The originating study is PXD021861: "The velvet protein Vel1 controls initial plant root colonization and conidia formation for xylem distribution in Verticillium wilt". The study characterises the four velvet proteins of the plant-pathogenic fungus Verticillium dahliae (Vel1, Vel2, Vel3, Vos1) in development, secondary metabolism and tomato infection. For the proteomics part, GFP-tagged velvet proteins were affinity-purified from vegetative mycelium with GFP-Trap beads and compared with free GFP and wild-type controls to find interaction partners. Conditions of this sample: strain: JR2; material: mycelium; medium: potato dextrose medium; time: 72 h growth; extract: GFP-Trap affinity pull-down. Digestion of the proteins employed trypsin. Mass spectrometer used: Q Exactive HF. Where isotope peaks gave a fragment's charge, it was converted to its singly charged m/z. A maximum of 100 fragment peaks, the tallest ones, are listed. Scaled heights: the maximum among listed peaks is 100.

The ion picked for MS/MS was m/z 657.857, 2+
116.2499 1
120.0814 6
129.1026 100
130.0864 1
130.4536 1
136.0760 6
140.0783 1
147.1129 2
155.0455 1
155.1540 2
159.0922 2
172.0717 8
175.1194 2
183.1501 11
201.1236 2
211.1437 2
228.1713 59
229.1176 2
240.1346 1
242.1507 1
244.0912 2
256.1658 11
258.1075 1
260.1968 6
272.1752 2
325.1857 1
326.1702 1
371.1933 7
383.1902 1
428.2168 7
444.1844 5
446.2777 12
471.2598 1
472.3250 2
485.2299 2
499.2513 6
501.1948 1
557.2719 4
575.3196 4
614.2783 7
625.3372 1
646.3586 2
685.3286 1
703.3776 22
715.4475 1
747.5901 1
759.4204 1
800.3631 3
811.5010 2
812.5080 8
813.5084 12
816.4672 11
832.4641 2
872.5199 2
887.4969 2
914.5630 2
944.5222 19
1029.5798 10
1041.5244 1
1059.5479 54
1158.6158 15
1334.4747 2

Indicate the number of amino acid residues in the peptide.
12 amino acid residues.

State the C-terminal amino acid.
It is lysine (K).

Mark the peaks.
129.1026: a1, 130.0864: y1-NH3, 147.1129: y1, 159.0922: imm. W, 228.1713: a2, 242.1507: internal GAI, 244.0912: internal DGA, 256.1658: b2, 258.1075: internal GAE, 260.1968: y2, 371.1933: b3, 428.2168: b4, 446.2777: y3, 471.2598: a5, 499.2513: b5, 575.3196: y4, 646.3586: y5, 703.3776: y6, 816.4672: y7, 887.4969: y8, 944.5222: y9, 1059.5479: y10, 1158.6158: y11

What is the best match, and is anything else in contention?
[Carbamidomethyl]-VVDGAIGAEWLK, 0.85

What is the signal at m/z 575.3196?
The signal at m/z 575.3196 corresponds to y4, namely the last 4 residues (EWLK), charge 1+.